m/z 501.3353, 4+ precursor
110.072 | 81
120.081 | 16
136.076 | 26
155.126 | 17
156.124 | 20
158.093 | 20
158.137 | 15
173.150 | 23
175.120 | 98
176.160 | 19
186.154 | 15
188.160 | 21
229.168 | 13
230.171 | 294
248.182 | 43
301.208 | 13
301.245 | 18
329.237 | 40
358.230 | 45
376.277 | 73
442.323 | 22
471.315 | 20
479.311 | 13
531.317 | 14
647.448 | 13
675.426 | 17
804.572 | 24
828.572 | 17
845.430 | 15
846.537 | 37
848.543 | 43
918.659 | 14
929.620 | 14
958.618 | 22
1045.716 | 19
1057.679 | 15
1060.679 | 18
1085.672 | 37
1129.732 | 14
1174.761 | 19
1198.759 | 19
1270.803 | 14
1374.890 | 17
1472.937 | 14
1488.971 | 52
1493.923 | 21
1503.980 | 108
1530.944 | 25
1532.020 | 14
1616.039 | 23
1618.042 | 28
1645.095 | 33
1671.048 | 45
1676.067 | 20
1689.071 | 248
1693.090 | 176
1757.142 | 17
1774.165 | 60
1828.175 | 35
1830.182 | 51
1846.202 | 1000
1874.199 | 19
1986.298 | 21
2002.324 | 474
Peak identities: {"376.277": "y1", "804.572": "y3", "1045.716": "y5", "1174.761": "y6", "1532.020": "y7", "1645.095": "y8", "358.230": "b1", "471.315": "b2", "828.572": "b3", "479.311": "b4^2+", "1085.672": "b5", "1198.759": "b6", "1057.679": "a5", "2002.324": "precursor", "230.171": "whole tag"}
Best match: [+229.1629]-QLK[+229.1629]EQLAK[+229.1629]K[+229.1629] 90%
Modified residues: a TMT 6/10/11-plex tag on the N-terminus, a TMT 6/10/11-plex tag on K3, a TMT 6/10/11-plex tag on K8 and a TMT 6/10/11-plex tag on K9 | Share of listed intensity explained: 29% | Cleavages seen: 7 of 8 | Protein match: Nuclear mitotic apparatus protein 1 (NUMA1, Q14980) | Taxon: Homo sapiens | Observed mass: 2001.312 Da | Order not fixed by the main ion series: A7-K8

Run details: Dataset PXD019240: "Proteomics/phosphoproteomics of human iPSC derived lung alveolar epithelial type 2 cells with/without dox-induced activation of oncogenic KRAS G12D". Sample species: Homo sapiens. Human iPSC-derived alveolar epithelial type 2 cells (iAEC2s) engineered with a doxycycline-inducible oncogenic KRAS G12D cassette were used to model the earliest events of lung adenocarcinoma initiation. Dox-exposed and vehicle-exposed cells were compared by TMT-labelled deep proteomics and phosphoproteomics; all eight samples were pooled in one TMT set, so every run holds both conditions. Sample details: strain: iPSC line with NKX2-1 GFP and SFTPC tdTomato reporters; material: iPSC-derived alveolar epithelial type 2 cells; genotype: doxycycline-inducible KRAS G12D in AAVS1; extract: whole proteome; tmt mix: doxycycline vs vehicle. Cleaved with trypsin. Instrument used: Q Exactive HF-X. The software merged each recognised isotope cluster into one peak at charge 1.